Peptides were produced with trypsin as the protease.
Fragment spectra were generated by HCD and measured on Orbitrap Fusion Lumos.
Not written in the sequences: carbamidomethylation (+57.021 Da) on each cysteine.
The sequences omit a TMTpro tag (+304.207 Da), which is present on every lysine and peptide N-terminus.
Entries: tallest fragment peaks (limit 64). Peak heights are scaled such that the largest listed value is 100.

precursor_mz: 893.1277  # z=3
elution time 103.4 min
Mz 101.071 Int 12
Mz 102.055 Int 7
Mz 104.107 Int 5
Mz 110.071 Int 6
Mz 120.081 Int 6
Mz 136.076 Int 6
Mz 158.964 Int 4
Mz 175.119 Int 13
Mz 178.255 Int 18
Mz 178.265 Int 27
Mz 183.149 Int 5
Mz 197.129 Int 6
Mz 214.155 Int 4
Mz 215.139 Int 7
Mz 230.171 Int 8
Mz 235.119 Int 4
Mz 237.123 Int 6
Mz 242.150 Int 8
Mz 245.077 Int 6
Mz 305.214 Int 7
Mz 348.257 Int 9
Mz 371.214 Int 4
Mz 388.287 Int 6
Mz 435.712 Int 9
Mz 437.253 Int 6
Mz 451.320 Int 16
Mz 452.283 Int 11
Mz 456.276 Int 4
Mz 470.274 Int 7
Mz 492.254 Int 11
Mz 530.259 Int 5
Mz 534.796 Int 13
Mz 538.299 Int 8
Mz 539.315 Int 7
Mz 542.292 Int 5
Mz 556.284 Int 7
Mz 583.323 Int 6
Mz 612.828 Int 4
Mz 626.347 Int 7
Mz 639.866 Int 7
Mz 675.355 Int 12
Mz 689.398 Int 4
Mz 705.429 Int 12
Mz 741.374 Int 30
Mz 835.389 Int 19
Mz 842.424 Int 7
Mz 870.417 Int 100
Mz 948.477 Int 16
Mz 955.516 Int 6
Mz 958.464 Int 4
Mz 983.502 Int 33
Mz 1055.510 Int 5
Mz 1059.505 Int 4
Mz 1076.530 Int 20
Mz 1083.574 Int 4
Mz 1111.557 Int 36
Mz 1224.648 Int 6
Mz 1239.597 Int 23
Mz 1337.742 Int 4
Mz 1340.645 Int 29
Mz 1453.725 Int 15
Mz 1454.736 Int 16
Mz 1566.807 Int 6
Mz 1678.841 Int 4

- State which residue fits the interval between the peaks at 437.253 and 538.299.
  Delta = 101.046; match: threonine (T) (residue mass 101.048).

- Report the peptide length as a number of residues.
  Number of residues: 19.

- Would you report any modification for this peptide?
  No modification to report.

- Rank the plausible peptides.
    FSSDELQILTYQLCHTYVR (prob. 99%)

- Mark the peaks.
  {"y1": 175.12, "y3": 437.25, "y4": 538.30, "y5": 675.36, "y6": 835.39, "y7": 948.48, "y8": 1076.53, "y9": 1239.60, "y10": 1340.65, "y11": 1453.73, "y12": 1566.81, "b1": 452.28, "b2": 539.32, "b3": 626.35, "b4": 741.37, "b5": 870.42, "b6": 983.50, "b7": 1111.56, "b8": 1224.65, "y8-NH3": 1059.51, "y8-NH3++": 530.26, "a5": 842.42, "internal-LT-H2O": 197.13, "internal-LQ-CO": 214.16, "internal-LT": 215.14, "internal-LQ": 242.15, "internal-DE": 245.08, "Q immonium": 101.07, "E immonium": 102.06, "H immonium": 110.07, "F immonium": 120.08, "Y immonium": 136.08, "cleaved tag": 305.21, "y11 13C": 1454.74}

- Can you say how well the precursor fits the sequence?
  The mass error is +2.6 ppm, as the calculated m/z is 893.1254.

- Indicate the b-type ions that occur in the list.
  b1, b2, b3, b4, b5, b6, b7 and b8.